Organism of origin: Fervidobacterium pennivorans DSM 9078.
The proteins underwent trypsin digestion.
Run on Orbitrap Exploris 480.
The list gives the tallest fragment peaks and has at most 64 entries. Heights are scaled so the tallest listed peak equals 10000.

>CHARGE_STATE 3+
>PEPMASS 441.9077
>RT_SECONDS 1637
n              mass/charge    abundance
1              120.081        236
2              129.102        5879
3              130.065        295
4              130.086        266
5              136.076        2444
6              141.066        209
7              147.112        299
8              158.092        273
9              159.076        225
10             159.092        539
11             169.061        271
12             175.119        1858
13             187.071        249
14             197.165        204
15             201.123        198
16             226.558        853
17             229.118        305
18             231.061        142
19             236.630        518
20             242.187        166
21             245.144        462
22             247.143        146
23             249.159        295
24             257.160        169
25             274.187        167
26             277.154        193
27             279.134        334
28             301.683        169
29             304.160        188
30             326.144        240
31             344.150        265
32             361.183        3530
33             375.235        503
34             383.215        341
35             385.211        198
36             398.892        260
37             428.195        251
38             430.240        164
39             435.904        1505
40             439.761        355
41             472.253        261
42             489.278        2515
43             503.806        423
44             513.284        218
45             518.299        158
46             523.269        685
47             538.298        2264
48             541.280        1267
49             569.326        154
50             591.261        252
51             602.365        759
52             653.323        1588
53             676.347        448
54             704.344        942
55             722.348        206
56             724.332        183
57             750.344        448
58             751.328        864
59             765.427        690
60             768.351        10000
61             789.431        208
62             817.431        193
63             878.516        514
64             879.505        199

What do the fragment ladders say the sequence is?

The precursor is at m/z 441.9077, its charge is 3+, and its neutral mass is 1322.701 Da.

y ladder, read from the C-terminal end, beginning with water plus a proton (19.018):
y1 175.119: +156.101 = R
y2 304.160: +129.041 = E
y3 361.183: +57.023 = G
y4 489.278: +128.095 = K
y5 602.365: +113.087 = L/I
y6 765.427: +163.062 = Y
y7 878.516: +113.089 = L/I
Interval from the last y ion to the full peptide (MH+): 445.19 = a gap, not read here

Start at 1.007 (a proton) and follow the b series from the N-terminus:
b ion 187.071: +186.064 = a gap consistent with W, or A + D, or E + G
b ion 722.348: +535.277 = a gap, not read here

Given the precursor mass, the b ion at 187.071 and the y ion at 878.516 break bonds that are 259.13 apart: a gap consistent with K + M

These singly charged ions give only part of the sequence: <186.064><259.13>LYLKGER. L stands for leucine or isoleucine, which have the same mass.

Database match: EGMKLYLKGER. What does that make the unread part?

186.064 Da is EG, whose residues add up to 186.064.
259.13 Da is MK, whose residues add up to 259.135.
Peptide mass: 1322.702 Da (calculated).

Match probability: 0.99
Peak labels: 136.076 (immonium Y) | 158.092 (y1-17) | 159.076 (a2) | 169.061 (b2-18) | 175.119 (y1) | 187.071 (b2) | 236.630 (y4-17^2) | 242.187 (int. KL) | 245.144 (y4^2) | 249.159 (int. LY-28) | 277.154 (int. LY) | 301.683 (y5^2) | 304.160 (y2) | 344.150 (y3-17) | 361.183 (y3) | 383.215 (y6^2) | 398.892 (y10^3) | 428.195 (b4-18) | 435.904 (parent-18^3) | 439.761 (y7^2) | 472.253 (y4-17) | 489.278 (y4) | 503.806 (y8^2) | 541.280 (b5-18) | 569.326 (y9^2) | 602.365 (y5) | 704.344 (b6-18) | 722.348 (b6) | 765.427 (y6) | 817.431 (b7-18) | 878.516 (y7)